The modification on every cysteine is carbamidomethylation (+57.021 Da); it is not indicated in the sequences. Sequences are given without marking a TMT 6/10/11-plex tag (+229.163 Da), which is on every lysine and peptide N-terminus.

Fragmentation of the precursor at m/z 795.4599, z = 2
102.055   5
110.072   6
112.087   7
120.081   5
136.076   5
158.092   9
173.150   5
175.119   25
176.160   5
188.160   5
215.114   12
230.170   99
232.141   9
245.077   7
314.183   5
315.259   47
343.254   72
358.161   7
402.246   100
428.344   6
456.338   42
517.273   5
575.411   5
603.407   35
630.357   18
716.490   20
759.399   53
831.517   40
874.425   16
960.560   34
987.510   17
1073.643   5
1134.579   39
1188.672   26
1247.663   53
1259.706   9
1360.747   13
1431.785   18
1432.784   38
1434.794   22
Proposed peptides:
1. IIFIDEIDAVGR | 0.99
Molecular formula: C70[13C]4H121N16[15N]O21
Theoretical neutral mass: 1588.9027 Da
Precursor mass error: +1.6 ppm
Observed mass: 1588.905 Da
Specificity: one end was not made by the enzyme
Annotated peaks:
  102.055 immonium E
  112.087 immonium R-NH3
  120.081 immonium F
  158.092 y1-NH3
  175.119 y1
  215.114 y2-NH3
  230.170 intact tag
  232.141 y2
  245.077 internal DE
  314.183 y3-NH3
  315.259 a1
  343.254 b1
  358.161 internal IDE
  402.246 y4
  428.344 a2
  456.338 b2
  517.273 y5
  575.411 a3
  603.407 b3
  630.357 y6
  716.490 b4
  759.399 y7
  831.517 b5
  874.425 y8
  960.560 b6
  987.510 y9
  1073.643 b7
  1134.579 y10
  1188.672 b8
  1247.663 y11
  1259.706 b9

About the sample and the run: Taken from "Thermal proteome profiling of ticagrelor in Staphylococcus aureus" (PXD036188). In terms of species, the sample is from Staphylococcus aureus. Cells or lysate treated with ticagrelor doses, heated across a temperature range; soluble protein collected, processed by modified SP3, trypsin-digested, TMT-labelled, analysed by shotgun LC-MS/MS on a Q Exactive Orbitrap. Digestion was done with trypsin. The instrument used was Q Exactive.